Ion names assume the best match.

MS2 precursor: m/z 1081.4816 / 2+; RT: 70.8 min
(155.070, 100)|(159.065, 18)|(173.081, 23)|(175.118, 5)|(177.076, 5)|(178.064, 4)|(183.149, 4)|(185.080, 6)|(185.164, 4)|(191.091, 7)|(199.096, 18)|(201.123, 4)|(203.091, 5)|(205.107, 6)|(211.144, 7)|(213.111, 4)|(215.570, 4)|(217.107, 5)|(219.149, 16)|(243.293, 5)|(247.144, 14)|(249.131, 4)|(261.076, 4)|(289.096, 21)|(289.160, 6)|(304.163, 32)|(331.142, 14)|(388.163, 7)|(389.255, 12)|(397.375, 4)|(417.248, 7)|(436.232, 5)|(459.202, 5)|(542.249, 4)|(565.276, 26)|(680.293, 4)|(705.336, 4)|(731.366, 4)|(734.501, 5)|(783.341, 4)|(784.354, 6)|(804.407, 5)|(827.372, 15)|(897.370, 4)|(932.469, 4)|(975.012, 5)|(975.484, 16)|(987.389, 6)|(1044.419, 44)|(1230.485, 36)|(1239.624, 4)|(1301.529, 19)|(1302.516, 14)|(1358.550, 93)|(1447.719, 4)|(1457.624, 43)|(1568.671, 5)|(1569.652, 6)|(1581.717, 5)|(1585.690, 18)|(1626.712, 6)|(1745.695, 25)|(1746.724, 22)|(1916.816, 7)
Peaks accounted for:
175.118 y(1)
289.160 y(2)
436.232 y(3)
565.276 y(4)
680.293 y(5)
827.372 y(6)
987.389 y(7)
1044.419 y(8)
1230.485 y(9)
1301.529 y(10)
1358.550 y(11)
1457.624 y(12)
1585.690 y(13)
1745.695 y(14)
247.144 b(2)
304.163 b(3)
417.248 b(4)
705.336 b(6)
804.407 b(7)
932.469 b(9)
1568.671 y(13)-NH3
784.354 y(13)-H2O 2+
219.149 a(2)
389.255 a(4)
289.096 internal-C(cam)Q
331.142 internal-GLC(cam)
388.163 internal-C(cam)QV
459.202 internal-GLC(cam)Q
Putative IDs:
1) FVGLC(cam)QVGAWGC(cam)FDEFNR, probability 99%
Modified residues: carbamidomethylation on C5 and carbamidomethylation on C12; Intensity explained: 59%; Neutral mass: 2160.949 Da; Stretches of unproven order: F1-V2

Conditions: Sample source (organism): Homo sapiens. The sample: strain: HCA2-hTert; material: primary fibroblasts; genotype: ATG5 knockout; treatment: heavy SILAC labeling (13C6 Arg, 13C6 Lys); time: 4 days of labeling; medium: SILAC MEM with 15% dialyzed FBS; setting: confluent quiescent culture; fraction: 8. Fragmentation: HCD.